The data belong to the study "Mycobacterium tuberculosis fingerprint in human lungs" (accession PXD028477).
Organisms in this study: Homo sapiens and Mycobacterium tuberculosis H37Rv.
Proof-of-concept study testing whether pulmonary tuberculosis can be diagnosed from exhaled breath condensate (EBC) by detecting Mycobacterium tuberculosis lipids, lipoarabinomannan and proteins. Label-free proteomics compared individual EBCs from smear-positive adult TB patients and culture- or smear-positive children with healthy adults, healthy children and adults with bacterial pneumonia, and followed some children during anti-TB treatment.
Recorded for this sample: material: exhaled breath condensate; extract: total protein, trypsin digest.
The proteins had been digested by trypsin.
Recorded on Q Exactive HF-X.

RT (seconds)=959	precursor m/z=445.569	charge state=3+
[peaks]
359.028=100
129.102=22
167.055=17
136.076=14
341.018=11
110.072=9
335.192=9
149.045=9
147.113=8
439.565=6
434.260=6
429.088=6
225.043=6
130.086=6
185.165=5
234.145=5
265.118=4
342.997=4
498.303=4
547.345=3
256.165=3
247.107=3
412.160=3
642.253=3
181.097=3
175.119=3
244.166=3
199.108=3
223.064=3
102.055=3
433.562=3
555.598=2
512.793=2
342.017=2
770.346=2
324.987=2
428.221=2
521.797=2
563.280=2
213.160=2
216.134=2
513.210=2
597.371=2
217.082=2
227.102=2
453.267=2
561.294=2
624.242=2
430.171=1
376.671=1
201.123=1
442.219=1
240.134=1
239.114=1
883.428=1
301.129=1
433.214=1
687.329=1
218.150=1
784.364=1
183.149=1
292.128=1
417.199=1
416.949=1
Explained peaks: y1 +K = 147.11; y2 +S = 234.15; y3 +T = 335.19; y4 +V = 434.26; y5 +L = 547.35; y8 2+ +TEK = 453.27; y9 2+ +H = 521.80; b3 +EYH = 430.17; y1-H2O = 129.10; y1-NH3 = 130.09; y2-H2O = 216.13; y9-H2O 2+ = 512.79; b3-H2O = 412.16; b4-H2O = 513.21; b5-H2O = 642.25; b6-H2O = 770.35; b7-H2O = 883.43; b7-H2O 2+ = 442.22; a1 = 102.06; a2 = 265.12; p-H2O 3+ = 439.57; immonium H = 110.07; immonium Y = 136.08
Match: EYHTEKLVTSK 99%
Modifications: none
Share of listed intensity explained: 35%
Bonds covered: 7 of 10
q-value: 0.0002
Species: Homo sapiens
Observed mass: 1333.685 Da
Residues whose order the peaks leave open: E1-Y2, T4-K6